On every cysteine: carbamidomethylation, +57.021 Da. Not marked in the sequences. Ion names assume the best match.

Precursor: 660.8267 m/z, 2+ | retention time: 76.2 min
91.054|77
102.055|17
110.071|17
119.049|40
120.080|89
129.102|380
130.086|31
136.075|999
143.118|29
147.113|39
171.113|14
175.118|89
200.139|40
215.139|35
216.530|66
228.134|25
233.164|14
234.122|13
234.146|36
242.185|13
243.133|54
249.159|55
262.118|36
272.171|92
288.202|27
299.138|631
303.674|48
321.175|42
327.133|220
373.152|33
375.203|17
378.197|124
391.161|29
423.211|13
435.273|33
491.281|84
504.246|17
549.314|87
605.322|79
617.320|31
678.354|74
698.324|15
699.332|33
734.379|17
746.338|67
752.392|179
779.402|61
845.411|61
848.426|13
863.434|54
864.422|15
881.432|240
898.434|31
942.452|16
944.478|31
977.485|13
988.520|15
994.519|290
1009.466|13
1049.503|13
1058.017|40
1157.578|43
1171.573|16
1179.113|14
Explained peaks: 147.11 -> y1, 234.15 -> y2, 321.18 -> y3, 378.20 -> y4, 491.28 -> y5, 605.32 -> y6, 752.39 -> y7, 881.43 -> y8, 994.52 -> y9, 1157.58 -> y10, 327.13 -> b2, 129.10 -> y1-H2O, 130.09 -> y1-NH3, 734.38 -> y7-H2O, 977.49 -> y9-NH3, 299.14 -> a2, 143.12 -> internal LG-CO, 171.11 -> internal LG, 200.14 -> internal NL-CO, 215.14 -> internal IE-CO, 228.13 -> internal NL, 234.12 -> internal FN-CO, 243.13 -> internal IE, 262.12 -> internal FN, 373.15 -> internal EFN-H2O, 375.20 -> internal FNL, 391.16 -> internal EFN, 504.25 -> internal IEFN, 102.06 -> Imm-E, 120.08 -> Imm-F, 136.08 -> Imm-Y
Peptide: YYIEFNLGSSK, 0.99
Modified residues: none; Formula: C62H89N13O19; Theoretical neutral mass: 1319.6398 Da; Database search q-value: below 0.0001; Organism: Streptococcus mutans; Precursor neutral mass: 1319.639 Da
Looks chimeric with: IKPSRFEEVVATTSLNRPGASDYTENFIR, charge 5, m/z 660.34; its peaks: 175.12 -> y1, 242.19 -> b2, 288.20 -> y2, 435.27 -> y3, 549.31 -> y4, 678.35 -> y5, 779.40 -> y6

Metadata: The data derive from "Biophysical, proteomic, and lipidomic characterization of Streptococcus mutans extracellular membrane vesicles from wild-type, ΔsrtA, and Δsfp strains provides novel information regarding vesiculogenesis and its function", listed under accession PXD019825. The origin of the sample is Streptococcus mutans serotype C. Sample conditions: material: cytoplasmic membrane; medium: Terleckyj defined medium; genotype: wild type. Digestion protease: trypsin. Measurements were performed with Q Exactive HF as the instrument.